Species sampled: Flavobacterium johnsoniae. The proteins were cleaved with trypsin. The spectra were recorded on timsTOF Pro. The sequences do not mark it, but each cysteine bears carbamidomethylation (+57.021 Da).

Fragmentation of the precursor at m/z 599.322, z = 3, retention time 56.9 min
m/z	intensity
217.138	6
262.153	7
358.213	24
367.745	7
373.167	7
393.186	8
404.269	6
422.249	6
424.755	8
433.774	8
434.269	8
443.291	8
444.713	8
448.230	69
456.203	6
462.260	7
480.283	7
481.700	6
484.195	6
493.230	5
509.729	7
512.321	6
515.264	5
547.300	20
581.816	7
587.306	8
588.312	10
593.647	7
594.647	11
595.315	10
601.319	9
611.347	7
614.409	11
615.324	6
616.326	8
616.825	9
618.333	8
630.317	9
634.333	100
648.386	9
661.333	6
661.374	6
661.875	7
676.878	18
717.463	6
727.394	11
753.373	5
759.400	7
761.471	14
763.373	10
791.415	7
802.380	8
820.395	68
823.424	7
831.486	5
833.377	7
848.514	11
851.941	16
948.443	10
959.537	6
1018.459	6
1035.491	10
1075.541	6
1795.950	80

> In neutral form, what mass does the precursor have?
Taking the proton mass 1.00728 off the m/z and then multiplying by 3 gives 1794.944 Da.

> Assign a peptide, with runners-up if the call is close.
  KKPFLFSQGESVWSR	0.99

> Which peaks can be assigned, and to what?
  634.333 y5
  1795.950 prec
  448.230 y3
  820.395 y7
  358.213 internal-PFL
  547.300 y4
  761.471 b6
  848.514 b7
  614.409 b5
  763.373 y6
  948.443 y8
  1035.491 y9
  616.825 b11-NH3++
  616.326 y5-H2O
  424.755 b7++
  802.380 y7-H2O
  593.647 prec-NH3+++
  759.400 b13-NH3++
  262.153 y2
  581.816 b10++
  509.729 y9-NH3++
  1018.459 y9-NH3
  959.537 b8-NH3
  831.486 b7-NH3

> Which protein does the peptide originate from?
Aminopeptidase N (SAMN05444388_101383, A0A1M5GEV9), residues 147 to 161.

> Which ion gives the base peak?
m/z 634.333 is identified as y5, representing the last 5 residues (SVWSR), charge 1+.